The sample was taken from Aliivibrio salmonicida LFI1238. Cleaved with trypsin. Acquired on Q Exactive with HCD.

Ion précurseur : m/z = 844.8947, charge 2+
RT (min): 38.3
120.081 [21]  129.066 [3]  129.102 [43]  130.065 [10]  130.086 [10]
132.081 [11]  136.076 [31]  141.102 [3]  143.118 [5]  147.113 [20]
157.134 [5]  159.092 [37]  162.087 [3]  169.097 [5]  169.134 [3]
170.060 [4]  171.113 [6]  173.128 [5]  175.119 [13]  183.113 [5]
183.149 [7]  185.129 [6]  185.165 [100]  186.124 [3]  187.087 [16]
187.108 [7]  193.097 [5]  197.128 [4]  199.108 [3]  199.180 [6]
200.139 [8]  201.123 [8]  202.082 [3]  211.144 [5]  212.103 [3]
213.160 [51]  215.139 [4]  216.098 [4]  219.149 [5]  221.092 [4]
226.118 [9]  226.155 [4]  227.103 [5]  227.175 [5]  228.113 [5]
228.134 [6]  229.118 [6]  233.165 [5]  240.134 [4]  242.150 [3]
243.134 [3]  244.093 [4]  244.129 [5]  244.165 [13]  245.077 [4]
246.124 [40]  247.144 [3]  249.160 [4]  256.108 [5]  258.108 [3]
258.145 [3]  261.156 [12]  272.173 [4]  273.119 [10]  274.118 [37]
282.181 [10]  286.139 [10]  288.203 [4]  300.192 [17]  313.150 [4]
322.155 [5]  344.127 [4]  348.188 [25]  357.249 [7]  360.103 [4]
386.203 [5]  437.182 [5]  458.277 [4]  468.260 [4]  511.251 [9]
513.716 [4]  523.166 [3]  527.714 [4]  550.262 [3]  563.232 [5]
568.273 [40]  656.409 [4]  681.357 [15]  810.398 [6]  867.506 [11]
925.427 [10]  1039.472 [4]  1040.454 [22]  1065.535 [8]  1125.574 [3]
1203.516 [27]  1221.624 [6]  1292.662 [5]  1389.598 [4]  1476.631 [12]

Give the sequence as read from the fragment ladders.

The 2+ precursor at m/z 844.8947 corresponds to a neutral mass of 1687.775 Da.

The y series is read from the C-terminus and starts from water plus a proton (19.018):
y1 147.113: +128.095 = K
y2 261.156: +114.043 = N
y3 348.188: +87.032 = S
y4 511.251: +163.063 = Y
y5 568.273: +57.022 = G
y6 681.357: +113.084 = L/I
y7 810.398: +129.041 = E
y8 925.427: +115.029 = a gap consistent with D
y9 1040.454: +115.027 = D
y10 1203.516: +163.062 = Y
y11 1389.598: +186.082 = W
y12 1476.631: +87.033 = S
Beyond the last y ion, up to the whole peptide (MH+): 212.15 = a gap (could be L/I + V, in either order)

From a start of one proton (1.007), the b ions read from the N-terminal end:
b2 213.160: +212.153 = a gap (could be L/I + V, in either order)
b3 300.192: +87.032 = S

These singly charged ions give only part of the sequence: <gap 212.153>SWYD<gap 115.029>ELGYSNK. Leu and Ile weigh the same, so both are written L.

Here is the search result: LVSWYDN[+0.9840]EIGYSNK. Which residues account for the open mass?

LV weighs 212.152, for the gap of 212.153.
N[+0.9840] weighs 115.027, for the gap of 115.029.
The whole peptide comes to 1687.773 Da, against 1687.775 measured.

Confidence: 99%
Peak annotations: 129.102 y1-H2O, 130.086 y1-NH3, 136.076 Imm-Y, 143.118 internal IG-CO, 147.113 y1, 159.092 Imm-W, 169.097 internal VS-H2O, 171.113 internal IG, 185.165 a2, 187.108 internal VS, 193.097 internal GY-CO, 202.082 internal SN, 213.160 b2, 215.139 internal EI-CO, 221.092 internal GY, 243.134 internal EI, 244.129 y2-NH3, 245.077 internal N[+0.9840]E, 246.124 internal SW-CO, 256.108 internal SW-H2O, 261.156 y2, 274.118 internal SW, 282.181 b3-H2O, 300.192 b3, 348.188 y3, 360.103 internal DN[+0.9840]E, 437.182 internal SWY, 468.260 b4-H2O, 511.251 y4, 523.166 internal YDN[+0.9840]E, 550.262 y5-H2O, 568.273 y5, 681.357 y6, 810.398 y7, 925.427 y8, 1040.454 y9, 1203.516 y10, 1389.598 y11, 1476.631 y12